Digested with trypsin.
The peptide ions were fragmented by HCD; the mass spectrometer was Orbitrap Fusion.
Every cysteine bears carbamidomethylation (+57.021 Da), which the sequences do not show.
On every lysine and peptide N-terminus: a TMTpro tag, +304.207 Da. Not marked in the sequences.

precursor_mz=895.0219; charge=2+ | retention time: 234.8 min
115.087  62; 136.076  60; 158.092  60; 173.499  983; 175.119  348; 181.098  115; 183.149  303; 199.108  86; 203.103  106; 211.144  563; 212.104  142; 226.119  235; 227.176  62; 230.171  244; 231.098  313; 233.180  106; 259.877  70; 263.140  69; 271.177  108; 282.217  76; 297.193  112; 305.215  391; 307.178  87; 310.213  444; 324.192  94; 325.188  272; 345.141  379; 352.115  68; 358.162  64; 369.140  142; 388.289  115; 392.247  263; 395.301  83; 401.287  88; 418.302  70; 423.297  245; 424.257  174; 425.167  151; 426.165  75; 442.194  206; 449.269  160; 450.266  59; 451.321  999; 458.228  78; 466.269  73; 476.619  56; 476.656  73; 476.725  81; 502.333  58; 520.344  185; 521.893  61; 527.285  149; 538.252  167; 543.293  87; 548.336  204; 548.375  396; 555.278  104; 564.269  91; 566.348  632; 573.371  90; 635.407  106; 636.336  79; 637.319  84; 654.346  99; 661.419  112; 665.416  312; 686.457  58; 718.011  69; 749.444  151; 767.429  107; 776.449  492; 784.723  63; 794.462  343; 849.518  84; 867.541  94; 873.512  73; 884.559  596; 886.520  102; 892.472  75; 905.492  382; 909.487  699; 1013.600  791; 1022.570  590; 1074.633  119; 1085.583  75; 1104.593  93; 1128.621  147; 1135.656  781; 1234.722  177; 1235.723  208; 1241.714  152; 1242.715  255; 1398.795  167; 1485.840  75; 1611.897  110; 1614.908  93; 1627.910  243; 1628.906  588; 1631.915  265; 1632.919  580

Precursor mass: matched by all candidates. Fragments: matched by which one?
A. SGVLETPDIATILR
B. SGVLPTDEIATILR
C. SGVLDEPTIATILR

C - SGVLDEPTIATILR.

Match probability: 99%
Peak labels:
y1-NH3+	158.092
y1+	175.119
y2-NH3+	271.177
tag ion	305.215
internal LDE	358.162
b1+	392.247
y3+	401.287
b2+	449.269
y4+	502.333
a3+	520.344
b3+	548.336
y5+	573.371
b4+	661.419
y6+	686.457
b5+	776.449
y8+	884.559
parent-NH3++	886.520
b6+	905.492
y9+	1013.600
b8-H2O+	1085.583
y10+	1128.621
y11+	1241.714